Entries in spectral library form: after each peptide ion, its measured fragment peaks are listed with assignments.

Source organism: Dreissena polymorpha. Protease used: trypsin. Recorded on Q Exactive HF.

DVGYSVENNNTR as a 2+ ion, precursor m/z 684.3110
101.071	34	?
102.056	29	immonium E
110.072	312	?
127.087	51	?
129.102	266	?
130.086	51	?
136.076	709	immonium Y
136.087	37	?
141.101	30	?
142.086	47	?
147.113	42	?
158.092	37	y1-NH3
159.113	51	?
167.055	29	?
169.097	84	?
175.119	228	y1
187.108	999	a2
193.097	266	int GY-CO
204.133	50	?
215.103	440	b2
217.136	49	?
221.091	133	int GY
223.107	208	int YS-CO
239.095	40	?
244.095	28	?
251.104	107	int YS
272.123	443	b3
276.167	30	y2
290.113	108	int GYS-H2O
308.123	50	int GYS
355.069	53	?
359.026	253	?
360.025	38	?
389.181	28	?
390.210	40	y3
407.191	34	int VGYS
429.092	37	?
504.250	100	y4
618.294	328	y5
663.835	36	?
667.312	106	?
729.332	31	y6-H2O
730.326	40	?
747.337	554	y6
846.408	355	y7
916.405	97	y8-NH3
933.437	981	y8
1096.503	119	y9
1153.520	382	y10
1154.508	168	?
1285.334	31	?
Conf.: very strong, 99%

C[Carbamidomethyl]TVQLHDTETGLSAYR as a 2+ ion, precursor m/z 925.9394
129.102	212	?
138.055	84	?
171.075	60	?
175.119	294	y1
186.075	56	?
212.949	399	?
228.133	69	int VQ
234.090	116	a2
244.074	377	b2-H2O
251.151	195	int LH
253.092	64	int HD
262.086	421	b2
269.106	92	?
343.143	341	b3-H2O
361.153	321	b3
378.181	93	?
489.212	282	b4
625.292	249	y11++
666.356	96	y6
737.357	61	y13-NH3++
767.400	191	y7
862.455	292	?
896.437	74	y8
917.435	232	parent-NH3++
997.497	702	y9
1112.528	743	y10
1156.530	100	?
1226.540	73	?
1227.549	233	?
1249.584	999	y11
1357.590	78	?
1358.582	217	?
1362.670	462	y12
1363.654	291	?
Conf.: very strong, 99%

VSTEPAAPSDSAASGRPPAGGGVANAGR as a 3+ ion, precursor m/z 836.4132
175.119	159	y1
187.108	40	b2
203.102	25	int TE-CO
208.266	22	?
213.087	39	int TE-H2O
229.131	22	?
231.098	36	int TE
232.141	23	y2
240.134	188	int PAA
252.134	122	?
270.145	193	b3-H2O
300.119	68	int PSD
381.177	34	?
389.205	26	a4
392.193	25	?
399.189	68	b4-H2O
417.204	23	b4
428.248	32	?
506.235	72	?
539.249	40	int PAAPSD
617.972	26	?
662.343	45	y15++
697.683	85	?
697.867	80	y16++
698.360	100	?
714.851	73	?
733.383	37	y17++
776.899	366	y18++
792.436	197	?
819.436	102	?
827.903	26	?
834.418	88	y19++
877.927	43	y20++
878.440	76	?
890.438	81	?
917.445	79	y21-H2O++
918.460	27	?
926.458	999	y21++
961.978	125	y22++
962.478	180	y22++ isotope
989.494	40	?
997.490	153	y23++
1023.530	191	y12
1037.021	32	b24-H2O++
1046.021	832	b24++
1161.560	40	?
1354.641	27	?
Conf.: very strong, 99%